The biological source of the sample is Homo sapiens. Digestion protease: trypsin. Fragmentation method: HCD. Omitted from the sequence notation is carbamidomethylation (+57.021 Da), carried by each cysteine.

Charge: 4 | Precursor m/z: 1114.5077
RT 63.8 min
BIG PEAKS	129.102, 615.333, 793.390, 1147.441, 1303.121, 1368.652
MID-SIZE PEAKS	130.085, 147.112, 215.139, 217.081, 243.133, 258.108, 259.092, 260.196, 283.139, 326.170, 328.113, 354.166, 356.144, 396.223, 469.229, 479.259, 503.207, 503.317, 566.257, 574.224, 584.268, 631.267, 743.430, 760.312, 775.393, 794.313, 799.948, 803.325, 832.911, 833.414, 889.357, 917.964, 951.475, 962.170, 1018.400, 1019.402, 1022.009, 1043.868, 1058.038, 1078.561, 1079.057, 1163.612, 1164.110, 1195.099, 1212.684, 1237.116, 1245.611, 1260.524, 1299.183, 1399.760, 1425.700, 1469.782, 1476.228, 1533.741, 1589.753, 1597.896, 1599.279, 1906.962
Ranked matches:
  DSGKDQEEEEIEDTLMDTEEQEEFKAADVEQLKPEEIK isolated at M+1 | 0.90
Modifications: none | Formula: C186H293N45O79S | Matched intensity: 56% | Bonds covered: 19 of 37 | Neutral mass: 4454.002 Da (M+1 peak)
Peak annotations:
- y5, 615.33
- y1-H2O, 129.10
- b10, 1147.44
- y23++, 1368.65
- y22++, 1303.12
- b11, 1260.52
- y6, 743.43
- b10++, 574.22
- y2, 260.20
- y21++, 1245.61
- y13, 1469.78
- int EI, 243.13
- y21-NH3++, 1237.12
- y10, 1212.68
- y1, 147.11
- b6, 631.27
- b8, 889.36
- b9 iso1, 1019.40
- b5, 503.21
- int PEEI, 469.23
- b9, 1018.40
- int QE, 258.11
- y20++, 1195.10
- int PEE, 356.14
- b7, 760.31
- y1-NH3, 130.09
- int EE, 259.09
- y14, 1597.90
- b14-H2O++, 794.31
- int DT, 217.08
- int TL, 215.14
- b14++, 803.33